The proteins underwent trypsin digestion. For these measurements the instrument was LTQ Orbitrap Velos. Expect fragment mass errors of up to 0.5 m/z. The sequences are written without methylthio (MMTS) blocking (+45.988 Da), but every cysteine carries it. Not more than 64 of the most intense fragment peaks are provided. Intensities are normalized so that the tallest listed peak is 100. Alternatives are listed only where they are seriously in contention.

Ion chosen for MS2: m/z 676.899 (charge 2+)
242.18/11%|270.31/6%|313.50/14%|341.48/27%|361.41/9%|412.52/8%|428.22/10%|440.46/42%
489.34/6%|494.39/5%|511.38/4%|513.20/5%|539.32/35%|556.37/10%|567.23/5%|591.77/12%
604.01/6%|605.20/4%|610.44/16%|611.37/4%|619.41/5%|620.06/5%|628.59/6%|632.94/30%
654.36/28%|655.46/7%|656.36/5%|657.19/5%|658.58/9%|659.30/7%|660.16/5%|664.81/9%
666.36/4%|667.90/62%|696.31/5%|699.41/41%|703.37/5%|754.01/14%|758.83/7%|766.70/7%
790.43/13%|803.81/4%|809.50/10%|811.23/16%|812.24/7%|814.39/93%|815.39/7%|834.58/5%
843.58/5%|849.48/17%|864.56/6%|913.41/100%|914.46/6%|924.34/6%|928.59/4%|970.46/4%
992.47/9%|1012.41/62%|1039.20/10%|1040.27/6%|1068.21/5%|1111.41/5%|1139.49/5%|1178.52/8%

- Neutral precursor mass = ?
  1351.783 Da, from (m/z − 1.00728) × 2.

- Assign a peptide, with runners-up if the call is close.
  AVAVVVDPIQSVR (99%)

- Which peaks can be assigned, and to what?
  361.41: y(3)
489.34: y(4)
699.41: y(6)
814.39: y(7)
913.41: y(8)
1012.41: y(9)
556.37: y(10)²⁺
591.77: y(11)²⁺
242.18: b(3)
440.46: b(5)
539.32: b(6)
654.36: b(7)
864.56: b(9)
992.47: b(10)
1178.52: b(12)
511.38: a(6)
341.48: y(6)-H2O²⁺ or b(4)
667.90: prec-H2O²⁺
655.46: b(7)+i
815.39: y(7)+i
914.46: y(8)+i

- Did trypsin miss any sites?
  None were missed.

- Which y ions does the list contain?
  y3, y4, y6, y7, y8, y9, y10 and y11.